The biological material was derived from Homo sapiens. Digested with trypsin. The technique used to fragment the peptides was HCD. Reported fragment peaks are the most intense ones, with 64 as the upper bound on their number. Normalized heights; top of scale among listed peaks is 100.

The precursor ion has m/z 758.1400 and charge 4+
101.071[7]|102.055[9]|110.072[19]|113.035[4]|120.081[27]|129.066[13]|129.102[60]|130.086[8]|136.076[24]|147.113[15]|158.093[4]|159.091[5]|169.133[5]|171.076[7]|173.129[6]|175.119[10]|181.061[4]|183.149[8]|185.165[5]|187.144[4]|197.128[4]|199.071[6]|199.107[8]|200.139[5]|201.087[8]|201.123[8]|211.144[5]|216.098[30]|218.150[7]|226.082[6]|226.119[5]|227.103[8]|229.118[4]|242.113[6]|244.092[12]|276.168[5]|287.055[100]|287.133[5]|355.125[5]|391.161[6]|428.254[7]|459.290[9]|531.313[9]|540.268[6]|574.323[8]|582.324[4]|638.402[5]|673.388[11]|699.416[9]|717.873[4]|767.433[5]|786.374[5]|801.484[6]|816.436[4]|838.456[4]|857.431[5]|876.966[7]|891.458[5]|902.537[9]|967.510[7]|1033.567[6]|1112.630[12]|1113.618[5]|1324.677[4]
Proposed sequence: TNAENEFVTIKKDVDGAYMTKVDLQAK with an M+1 precursor 90%
Elemental formula: C132H214N34O45S
Calculated mass: 3027.5223 Da
Backbone bonds with an ion: 12 of 26
Species: Homo sapiens
Neutral mass: 3028.531 Da (M+1 peak)
Order not fixed by the main ion series: T1-N2, E4-K11, K12-D15, G16-Y18, L24-Q25
Annotated peaks:
101.071[7] "immonium Q"|102.055[9] "immonium E"|110.072[19] "?"|113.035[4] "?"|120.081[27] "immonium F"|129.066[13] "?"|129.102[60] "y1-H2O"|130.086[8] "y1-NH3"|136.076[24] "immonium Y"|147.113[15] "y1"|158.093[4] "?"|159.091[5] "?"|169.133[5] "?"|171.076[7] "?"|173.129[6] "?"|175.119[10] "?"|181.061[4] "?"|183.149[8] "?"|185.165[5] "?"|187.144[4] "?"|197.128[4] "?"|199.071[6] "b2-NH3"|199.107[8] "?"|200.139[5] "y2-H2O"|201.087[8] "?"|201.123[8] "y2-NH3"|211.144[5] "?"|216.098[30] "b2"|218.150[7] "y2"|226.082[6] "?"|226.119[5] "?"|227.103[8] "?"|229.118[4] "?"|242.113[6] "?"|244.092[12] "internal DGA"|276.168[5] "?"|287.055[100] "?"|287.133[5] "b3"|355.125[5] "?"|391.161[6] "internal NEF"|428.254[7] "?"|459.290[9] "y4"|531.313[9] "?"|540.268[6] "?"|574.323[8] "y5"|582.324[4] "?"|638.402[5] "?"|673.388[11] "y6"|699.416[9] "?"|717.873[4] "?"|767.433[5] "?"|786.374[5] "?"|801.484[6] "y7"|816.436[4] "?"|838.456[4] "?"|857.431[5] "b23+++"|876.966[7] "?"|891.458[5] "y16++"|902.537[9] "y8"|967.510[7] "?"|1033.567[6] "y9"|1112.630[12] "?"|1113.618[5] "?"|1324.677[4] "y12"